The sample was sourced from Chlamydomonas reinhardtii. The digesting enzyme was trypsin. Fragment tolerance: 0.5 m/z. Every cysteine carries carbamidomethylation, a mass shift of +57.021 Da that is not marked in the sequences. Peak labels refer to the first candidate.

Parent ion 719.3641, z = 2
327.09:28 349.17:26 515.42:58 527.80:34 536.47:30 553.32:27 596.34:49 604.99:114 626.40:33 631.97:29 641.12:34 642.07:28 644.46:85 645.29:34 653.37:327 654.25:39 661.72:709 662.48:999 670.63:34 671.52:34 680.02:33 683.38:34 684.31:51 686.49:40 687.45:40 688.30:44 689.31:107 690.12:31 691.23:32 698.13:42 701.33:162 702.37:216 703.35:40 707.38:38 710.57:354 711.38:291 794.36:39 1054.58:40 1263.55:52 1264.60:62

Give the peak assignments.
515.42 (y4), 644.46 (y5), 536.47 (y10 2+), 604.99 (y11 2+), 661.72 (y12 2+), 794.36 (b8), 1263.55 (b12), 626.40 (y5-H2O), 1054.58 (y10-NH3), 349.17 (b3-H2O), 710.57 (parent-H2O 2+), 645.29 (y5 iso1)

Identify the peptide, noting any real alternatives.
DNHGAVAEEALRR
ID confidence: firm

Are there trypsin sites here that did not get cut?
The count is 1, after R12.